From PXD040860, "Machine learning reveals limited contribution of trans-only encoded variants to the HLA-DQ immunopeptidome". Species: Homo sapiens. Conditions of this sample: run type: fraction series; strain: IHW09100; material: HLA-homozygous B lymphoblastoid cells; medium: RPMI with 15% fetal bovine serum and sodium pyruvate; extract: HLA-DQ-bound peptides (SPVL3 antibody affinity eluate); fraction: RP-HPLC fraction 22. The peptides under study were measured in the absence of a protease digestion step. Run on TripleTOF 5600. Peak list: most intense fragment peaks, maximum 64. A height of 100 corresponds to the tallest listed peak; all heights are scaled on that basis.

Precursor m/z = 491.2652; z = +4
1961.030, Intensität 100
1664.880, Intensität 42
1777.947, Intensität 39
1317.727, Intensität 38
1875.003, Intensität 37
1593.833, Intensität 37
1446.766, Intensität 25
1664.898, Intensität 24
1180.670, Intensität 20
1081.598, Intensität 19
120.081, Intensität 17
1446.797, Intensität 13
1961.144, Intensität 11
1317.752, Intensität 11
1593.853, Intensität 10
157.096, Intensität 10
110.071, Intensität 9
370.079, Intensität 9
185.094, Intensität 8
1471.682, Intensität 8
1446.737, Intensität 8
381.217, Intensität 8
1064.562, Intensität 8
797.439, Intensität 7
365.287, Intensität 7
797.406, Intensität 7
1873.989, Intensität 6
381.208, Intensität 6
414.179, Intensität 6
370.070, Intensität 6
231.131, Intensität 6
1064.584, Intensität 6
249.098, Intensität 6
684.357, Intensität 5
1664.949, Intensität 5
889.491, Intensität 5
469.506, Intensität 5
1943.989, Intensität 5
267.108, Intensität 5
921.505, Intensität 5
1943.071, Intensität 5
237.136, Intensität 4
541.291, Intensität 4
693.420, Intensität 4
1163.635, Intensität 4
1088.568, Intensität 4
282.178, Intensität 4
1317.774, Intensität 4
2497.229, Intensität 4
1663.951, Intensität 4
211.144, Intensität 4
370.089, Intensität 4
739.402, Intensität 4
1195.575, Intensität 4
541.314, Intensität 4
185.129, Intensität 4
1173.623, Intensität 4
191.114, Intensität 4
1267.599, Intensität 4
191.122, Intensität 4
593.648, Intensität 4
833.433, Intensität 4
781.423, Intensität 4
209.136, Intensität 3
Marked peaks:
m/z 381.217: y4
m/z 693.420: y7 +GVR
m/z 1081.598: y10 +MTR
m/z 541.291: y10^2+
m/z 1180.670: y11 +V
m/z 1317.727: y12 +H
m/z 1446.766: y13 +E
m/z 1593.833: y14 +F
m/z 797.406: y14^2+
m/z 1664.880: y15 +A
m/z 1777.947: y16 +L
m/z 889.491: y16^2+
m/z 1875.003: y17 +P
m/z 469.506: y17^4+
m/z 185.094: b2 +SP
m/z 1064.562: y10-NH3
m/z 1163.635: y11-NH3
m/z 157.096: a2
m/z 185.129: LA internal
m/z 211.144: PL internal
m/z 237.136: HV internal
m/z 249.098: EH-H2O internal
m/z 267.108: EH internal
m/z 282.178: PLA internal
m/z 414.179: FEH internal
m/z 110.071: imm H
m/z 120.081: imm F
Leading candidate: SPLAFEHVMTRGVRPPAP
ID confidence: very high, 99%
PTMs: none | Calculated monoisotopic mass: 1961.0305 Da | Precursor mass error: +0.6 ppm | Explained intensity: 54% | Bond coverage: 10 of 17 | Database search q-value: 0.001 | Protein match: Sortilin-related receptor (SORL1, Q92673) | Taxon: Homo sapiens | Precursor neutral mass: 1961.032 Da